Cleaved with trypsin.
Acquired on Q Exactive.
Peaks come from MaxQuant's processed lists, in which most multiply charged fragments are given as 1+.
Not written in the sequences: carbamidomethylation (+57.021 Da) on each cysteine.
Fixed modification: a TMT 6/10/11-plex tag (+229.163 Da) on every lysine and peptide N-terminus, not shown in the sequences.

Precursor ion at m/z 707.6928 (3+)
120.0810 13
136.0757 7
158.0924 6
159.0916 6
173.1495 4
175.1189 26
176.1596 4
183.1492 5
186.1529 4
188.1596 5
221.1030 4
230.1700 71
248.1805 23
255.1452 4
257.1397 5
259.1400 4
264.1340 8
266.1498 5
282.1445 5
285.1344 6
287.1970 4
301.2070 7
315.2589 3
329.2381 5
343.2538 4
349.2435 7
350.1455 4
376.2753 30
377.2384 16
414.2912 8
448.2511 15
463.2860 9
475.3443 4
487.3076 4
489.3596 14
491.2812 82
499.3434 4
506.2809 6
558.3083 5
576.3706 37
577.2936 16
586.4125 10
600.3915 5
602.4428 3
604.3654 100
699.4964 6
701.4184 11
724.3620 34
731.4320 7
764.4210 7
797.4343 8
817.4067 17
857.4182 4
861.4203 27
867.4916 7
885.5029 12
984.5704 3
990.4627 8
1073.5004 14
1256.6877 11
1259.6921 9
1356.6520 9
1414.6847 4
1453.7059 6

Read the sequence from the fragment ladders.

The precursor has m/z 707.6928 and charge 3+, which gives a neutral mass of 2120.057 Da.

The y ladder begins at 19.018 (water plus a proton) and is read from the C-terminus:
y1 175.1189: +156.1011 = R
y? 448.2511: +273.1322 = a gap, perhaps C(+57.02) + L/I
y? 577.2936: +129.0425 = E
y? 724.3620: +147.0684 = F
y? 861.4203: +137.0583 = H
y? 990.4627: +129.0424 = E
Remaining mass between the last y ion and MH+: 1130.60 = a stretch that the mass alone does not identify

The b ladder begins at 1.007 (a proton) and is read from the N-terminus:
b1 377.2384: +376.2311 = F with the terminal +229.16
b2 491.2812: +114.0428 = N
b3 604.3654: +113.0842 = L/I
b4 701.4184: +97.0530 = P
b6 885.5029: +184.0845 = a gap, perhaps P + S
b7 984.5704: +99.0675 = V

Joining the ladders at b 984.5704 and y 990.4627: 147.04 = M(+15.99)

Together the steps give FNLP(184.0845 Da)VM[Oxidation]EHFE(273.1322 Da)R, with each open stretch written as its mass. L = Leu or Ile.

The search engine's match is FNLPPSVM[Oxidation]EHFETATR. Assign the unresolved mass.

184.0845 = PS (calculated 184.085)
273.1322 = TAT (calculated 273.132)
Total: 2120.056 Da calculated, 2120.057 Da from the precursor.

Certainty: very high, 99%
Labelled peaks: immonium F (120.0810), y1-NH3+ (158.0924), y1+ (175.1189), tag ion (230.1700), internal HF-CO (257.1397), y2-NH3+ (259.1400), internal PPS-H2O (264.1340), internal PPS (282.1445), internal HF (285.1344), a1+ (349.2435), b1+ (377.2384), y4+ (448.2511), a2+ (463.2860), b2+ (491.2812), a3+ (576.3706), y5+ (577.2936), b3+ (604.3654), b4+ (701.4184), y6+ (724.3620), y7+ (861.4203), b6-H2O+ (867.4916), b6+ (885.5029), b7+ (984.5704), y8+ (990.4627), y9-CH4SO+ (1073.5004), y12-CH4SO+ (1356.6520), y13-CH4SO+ (1453.7059)